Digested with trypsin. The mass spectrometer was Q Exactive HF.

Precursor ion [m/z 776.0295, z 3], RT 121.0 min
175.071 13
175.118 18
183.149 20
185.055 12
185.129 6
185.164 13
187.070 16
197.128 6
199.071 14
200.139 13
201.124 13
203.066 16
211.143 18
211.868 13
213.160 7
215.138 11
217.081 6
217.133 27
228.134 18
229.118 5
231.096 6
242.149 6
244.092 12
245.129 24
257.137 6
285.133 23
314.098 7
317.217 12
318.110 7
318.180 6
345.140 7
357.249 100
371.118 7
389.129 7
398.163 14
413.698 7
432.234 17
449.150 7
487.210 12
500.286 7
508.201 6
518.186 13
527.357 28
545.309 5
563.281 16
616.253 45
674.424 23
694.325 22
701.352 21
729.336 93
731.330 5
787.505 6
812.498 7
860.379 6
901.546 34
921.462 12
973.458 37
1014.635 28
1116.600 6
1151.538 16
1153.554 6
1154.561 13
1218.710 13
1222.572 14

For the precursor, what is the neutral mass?
Take the m/z, subtract 1.00728, multiply what remains by 3, and you get 2325.067 Da.

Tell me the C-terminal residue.
Lysine, K.

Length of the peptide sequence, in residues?
Its length is 20 residues.

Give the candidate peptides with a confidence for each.
HFMAEIPFMATENIMMDAVK
Assignment confidence: very strong

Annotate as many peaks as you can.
{"257.137": "a2", "285.133": "b2", "317.217": "y3", "318.110": "int. MDA", "345.140": "int. TEN", "398.163": "b3-H2O", "413.698": "b7++", "449.150": "int. MMDA", "487.210": "b4", "563.281": "y5", "616.253": "b5", "694.325": "y6", "729.336": "b6", "973.458": "b8", "1151.538": "y10", "1222.572": "y11"}

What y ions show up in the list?
y3, y5, y6, y10 and y11.

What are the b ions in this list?
b2, b4, b5, b6, b7 and b8.

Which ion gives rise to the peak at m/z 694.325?
At m/z 694.325 the ion is y6, which denotes the last 6 residues (MMDAVK), charge 1+.